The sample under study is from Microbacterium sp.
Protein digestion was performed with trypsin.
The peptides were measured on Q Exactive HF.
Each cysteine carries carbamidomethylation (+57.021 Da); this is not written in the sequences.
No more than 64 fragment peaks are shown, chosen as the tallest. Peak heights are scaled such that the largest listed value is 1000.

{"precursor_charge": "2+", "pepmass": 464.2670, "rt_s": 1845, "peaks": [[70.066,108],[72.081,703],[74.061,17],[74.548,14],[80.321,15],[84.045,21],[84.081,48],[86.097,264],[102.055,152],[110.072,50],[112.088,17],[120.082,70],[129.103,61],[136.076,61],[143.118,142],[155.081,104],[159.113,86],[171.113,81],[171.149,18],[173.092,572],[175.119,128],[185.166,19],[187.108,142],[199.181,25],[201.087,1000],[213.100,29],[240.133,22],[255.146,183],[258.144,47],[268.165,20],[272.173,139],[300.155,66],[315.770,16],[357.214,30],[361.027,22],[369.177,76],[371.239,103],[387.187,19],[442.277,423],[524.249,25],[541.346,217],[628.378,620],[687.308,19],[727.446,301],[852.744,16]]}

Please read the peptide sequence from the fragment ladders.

In neutral form, the 2+ precursor at m/z 464.2670 has a mass of 926.519 Da.

For the y series, read from the C-terminus and start from water plus a proton (19.018):
y1 175.119: +156.101 = R
y2 272.173: +97.054 = P
y3 371.239: +99.066 = V
y4 442.277: +71.038 = A
y5 541.346: +99.069 = V
y6 628.378: +87.032 = S
y7 727.446: +99.068 = V
Gap between the last y ion and the whole peptide (MH+): 200.08 = tentatively A + E, order unknown

b series | from N-terminus | start H+ (1.007):
b2 201.087: +200.080 = tentatively A + E, order unknown
b3 300.155: +99.068 = V
b4 387.187: +87.032 = S

So far the sequence reads <gap 200.080>VSVAVPR, with masses in place of the unread parts.

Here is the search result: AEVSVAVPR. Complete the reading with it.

AE weighs 200.080, for the gap of 200.080.
The whole peptide comes to 926.519 Da, against 926.519 measured.

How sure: 99%
Ion assignments:
70.066  immonium P
72.081  immonium V
84.045  immonium E-H2O
102.055  immonium E
112.088  immonium R-NH3
143.118  internal VA-CO
159.113  internal VS-CO
171.113  internal VA
173.092  a2
175.119  y1
187.108  internal VS
201.087  b2
240.133  internal SVA-H2O
255.146  y2-NH3
258.144  internal SVA
268.165  internal AVP
272.173  y2
300.155  b3
357.214  internal VSVA
369.177  b4-H2O
371.239  y3
387.187  b4
442.277  y4
541.346  y5
628.378  y6
727.446  y7